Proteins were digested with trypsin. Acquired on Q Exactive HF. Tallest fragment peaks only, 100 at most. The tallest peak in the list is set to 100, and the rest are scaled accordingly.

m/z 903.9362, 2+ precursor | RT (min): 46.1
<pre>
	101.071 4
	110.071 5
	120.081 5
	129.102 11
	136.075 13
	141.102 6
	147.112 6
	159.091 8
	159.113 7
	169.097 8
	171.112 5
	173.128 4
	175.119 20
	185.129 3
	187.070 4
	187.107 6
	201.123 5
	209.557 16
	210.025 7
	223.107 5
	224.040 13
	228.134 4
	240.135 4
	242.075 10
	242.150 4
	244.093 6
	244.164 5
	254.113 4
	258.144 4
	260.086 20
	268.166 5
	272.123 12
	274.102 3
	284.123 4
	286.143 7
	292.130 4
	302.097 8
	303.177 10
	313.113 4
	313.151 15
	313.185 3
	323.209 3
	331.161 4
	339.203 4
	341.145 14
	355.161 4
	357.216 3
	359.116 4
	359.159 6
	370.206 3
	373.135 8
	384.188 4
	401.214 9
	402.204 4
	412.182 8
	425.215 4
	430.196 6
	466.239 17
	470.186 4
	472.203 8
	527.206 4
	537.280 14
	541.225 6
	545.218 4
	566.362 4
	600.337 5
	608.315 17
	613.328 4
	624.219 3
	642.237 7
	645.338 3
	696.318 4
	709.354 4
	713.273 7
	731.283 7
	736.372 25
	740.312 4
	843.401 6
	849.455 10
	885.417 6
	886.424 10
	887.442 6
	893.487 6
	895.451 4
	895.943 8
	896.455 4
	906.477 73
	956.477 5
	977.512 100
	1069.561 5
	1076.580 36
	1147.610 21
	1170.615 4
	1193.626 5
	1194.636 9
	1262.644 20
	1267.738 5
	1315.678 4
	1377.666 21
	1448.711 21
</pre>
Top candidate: GDSVADDAVAGLQAAYQR - very strong
Formula: C75H119N23O29 | Calculated monoisotopic mass: 1805.8544 Da | Share of listed intensity explained: 64% | Bond coverage: 15 of 17 | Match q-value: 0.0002 | Precursor neutral mass: 1805.858 Da | Residues the ladder does not order: G1-S3
Fragment ions: 175.119 (y1) | 303.177 (y2) | 466.239 (y3) | 537.280 (y4) | 608.315 (y5) | 736.372 (y6) | 849.455 (y7) | 906.477 (y8) | 977.512 (y9) | 1076.580 (y10) | 1147.610 (y11) | 1262.644 (y12) | 1377.666 (y13) | 1448.711 (y14) | 260.086 (b3) | 359.159 (b4) | 430.196 (b5) | 545.218 (b6) | 731.283 (b8) | 242.075 (b3-H2O) | 341.145 (b4-H2O) | 412.182 (b5-H2O) | 527.206 (b6-H2O) | 642.237 (b7-H2O) | 713.273 (b8-H2O) | 331.161 (a4) | 159.113 (int SV-CO) | 169.097 (int SV-H2O) | 171.112 (int VA) | 187.070 (int AD) | 187.107 (int SV) | 228.134 (int VAG) | 240.135 (int SVA-H2O) | 242.150 (int LQ) | 258.144 (int SVA) | 292.130 (int YQ) | 302.097 (int ADD) | 313.185 (int LQA) | 370.206 (int AGLQ) | 373.135 (int ADDA) | 101.071 (immonium Q) | 136.075 (immonium Y)